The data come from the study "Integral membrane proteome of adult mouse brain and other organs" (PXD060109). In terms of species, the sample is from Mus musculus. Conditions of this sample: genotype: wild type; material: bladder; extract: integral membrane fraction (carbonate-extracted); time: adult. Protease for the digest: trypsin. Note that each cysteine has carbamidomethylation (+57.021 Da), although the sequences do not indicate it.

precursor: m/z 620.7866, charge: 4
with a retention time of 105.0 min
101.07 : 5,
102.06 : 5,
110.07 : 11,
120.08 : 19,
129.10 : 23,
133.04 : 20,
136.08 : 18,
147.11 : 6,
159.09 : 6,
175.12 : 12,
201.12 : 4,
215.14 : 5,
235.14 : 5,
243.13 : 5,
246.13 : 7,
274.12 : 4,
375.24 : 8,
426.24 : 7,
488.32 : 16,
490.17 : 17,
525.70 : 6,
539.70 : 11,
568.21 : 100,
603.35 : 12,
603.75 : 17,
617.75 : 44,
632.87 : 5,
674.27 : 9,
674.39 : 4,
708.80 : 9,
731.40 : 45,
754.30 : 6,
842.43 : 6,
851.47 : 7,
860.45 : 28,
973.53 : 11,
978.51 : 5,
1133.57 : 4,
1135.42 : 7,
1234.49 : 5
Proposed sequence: HNCDHAEDVGVICLEGADLSLR
Certainty: high
Close rivals: -
Elemental formula: C101H162N32O37S2 | Precursor mass error: -1.9 ppm | Cleavages seen: 13 of 21 | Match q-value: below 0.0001 | From protein: Scavenger receptor cysteine-rich type 1 protein M130 (Cd163, Q2VLH6) | Residues: 245-266 | Taxon: Mus musculus | Precursor neutral mass: 2479.117 Da | Residues whose order the peaks leave open: H1-D8, S20-L21
Annotated peaks: b_10²⁺ at 568.21, y_7 at 731.40, b_11²⁺ at 617.75, y_8 at 860.45, imm C(cam) at 133.04, b_8²⁺ at 490.17, y_4 at 488.32, y_1 at 175.12, y_5 at 603.35, y_9 at 973.53, b_9²⁺ at 539.70, imm H at 110.07, y_3 at 375.24, int. IC-CO at 246.13, b_10 at 1135.42, y_8-H2O at 842.43, b_11 at 1234.49, int. LE at 243.13, int. LE-CO at 215.14, imm E at 102.06, int. LS at 201.12, y_6 at 674.39, int. IC at 274.12, y_10 at 1133.57